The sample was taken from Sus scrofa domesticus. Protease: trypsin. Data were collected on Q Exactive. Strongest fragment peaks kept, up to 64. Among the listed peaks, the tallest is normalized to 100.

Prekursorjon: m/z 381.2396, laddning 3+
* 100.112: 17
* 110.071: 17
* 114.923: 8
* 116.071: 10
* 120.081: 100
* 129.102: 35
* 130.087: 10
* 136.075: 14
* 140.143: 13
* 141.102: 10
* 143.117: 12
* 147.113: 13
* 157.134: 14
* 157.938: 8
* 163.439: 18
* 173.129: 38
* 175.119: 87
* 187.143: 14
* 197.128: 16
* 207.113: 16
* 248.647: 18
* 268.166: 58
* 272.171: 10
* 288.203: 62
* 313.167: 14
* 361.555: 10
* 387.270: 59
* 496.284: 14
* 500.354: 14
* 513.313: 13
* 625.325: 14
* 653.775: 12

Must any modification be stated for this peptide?
No, there is none to report.

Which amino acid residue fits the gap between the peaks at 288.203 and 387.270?
A residue mass of 99.068, that of valine (V), matches the observed gap of 99.067.

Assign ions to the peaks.
y1+ +R	175.119
y2+ +L	288.203
y3+ +V	387.270
y4+ +L	500.354
b4+	513.313
b4-NH3+	496.284
b4-NH3++	248.647
b5-NH3+	625.325
b5-NH3++	313.167

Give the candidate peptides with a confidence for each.
KRLDELVLR
Conf.: secure

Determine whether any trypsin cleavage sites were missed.
The sequence shows 2: after K1 and R2.

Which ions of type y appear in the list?
y1, y2, y3 and y4.

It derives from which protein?
Deoxyribonuclease-1-like 1 (DNASE1L1, Q2QDF0), residues 204 to 212.